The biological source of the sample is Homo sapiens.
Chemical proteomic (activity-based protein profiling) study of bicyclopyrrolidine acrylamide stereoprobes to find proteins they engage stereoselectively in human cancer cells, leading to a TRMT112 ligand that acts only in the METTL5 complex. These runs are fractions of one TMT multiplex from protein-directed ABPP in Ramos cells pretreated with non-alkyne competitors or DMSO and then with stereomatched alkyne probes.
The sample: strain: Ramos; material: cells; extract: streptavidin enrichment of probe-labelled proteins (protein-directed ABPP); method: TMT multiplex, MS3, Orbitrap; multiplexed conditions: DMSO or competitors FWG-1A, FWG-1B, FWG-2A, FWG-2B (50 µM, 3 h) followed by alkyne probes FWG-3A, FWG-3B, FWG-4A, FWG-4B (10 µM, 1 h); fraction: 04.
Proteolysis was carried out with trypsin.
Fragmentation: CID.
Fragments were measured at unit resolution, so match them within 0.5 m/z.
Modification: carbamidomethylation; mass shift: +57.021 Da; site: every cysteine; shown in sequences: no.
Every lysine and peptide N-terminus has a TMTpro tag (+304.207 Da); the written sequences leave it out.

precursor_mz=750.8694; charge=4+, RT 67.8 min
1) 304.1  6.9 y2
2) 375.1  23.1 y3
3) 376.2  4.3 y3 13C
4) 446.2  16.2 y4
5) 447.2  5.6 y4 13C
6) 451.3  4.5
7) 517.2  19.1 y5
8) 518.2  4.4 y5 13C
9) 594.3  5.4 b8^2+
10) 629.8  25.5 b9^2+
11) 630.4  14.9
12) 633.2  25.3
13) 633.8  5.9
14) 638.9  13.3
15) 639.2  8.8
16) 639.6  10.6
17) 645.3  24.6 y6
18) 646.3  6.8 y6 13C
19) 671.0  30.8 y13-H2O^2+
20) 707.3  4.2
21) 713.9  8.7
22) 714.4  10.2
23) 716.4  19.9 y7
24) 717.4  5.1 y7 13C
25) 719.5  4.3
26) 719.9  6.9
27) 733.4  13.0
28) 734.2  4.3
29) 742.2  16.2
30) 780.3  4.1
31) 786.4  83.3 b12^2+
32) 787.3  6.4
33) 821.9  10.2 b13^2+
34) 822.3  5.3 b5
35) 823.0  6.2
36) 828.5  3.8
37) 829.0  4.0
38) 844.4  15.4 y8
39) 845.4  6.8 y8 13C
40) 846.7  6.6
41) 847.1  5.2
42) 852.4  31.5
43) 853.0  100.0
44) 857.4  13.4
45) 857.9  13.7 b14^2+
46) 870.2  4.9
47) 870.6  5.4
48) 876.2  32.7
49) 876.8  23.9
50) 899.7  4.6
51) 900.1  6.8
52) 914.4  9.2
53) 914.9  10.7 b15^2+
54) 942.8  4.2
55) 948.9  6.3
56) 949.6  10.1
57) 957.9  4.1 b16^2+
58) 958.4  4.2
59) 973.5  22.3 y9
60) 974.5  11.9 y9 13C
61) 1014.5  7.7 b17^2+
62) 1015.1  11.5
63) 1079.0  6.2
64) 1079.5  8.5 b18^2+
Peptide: M[Oxidation]AEIGEHVAPSEAANSLEQAQAAAER (confidence 0.99)
PTMs: oxidation on M1
Elemental formula: C118[13C]7H203N35[15N]2O46S
Calculated mass: 2999.4579 Da
Error: -3.1 ppm
Bonds covered: 16 of 25
Protein: Multifunctional protein CAD (CAD, P27708)
Protein's organism: Homo sapiens
Neutral mass: 2999.448 Da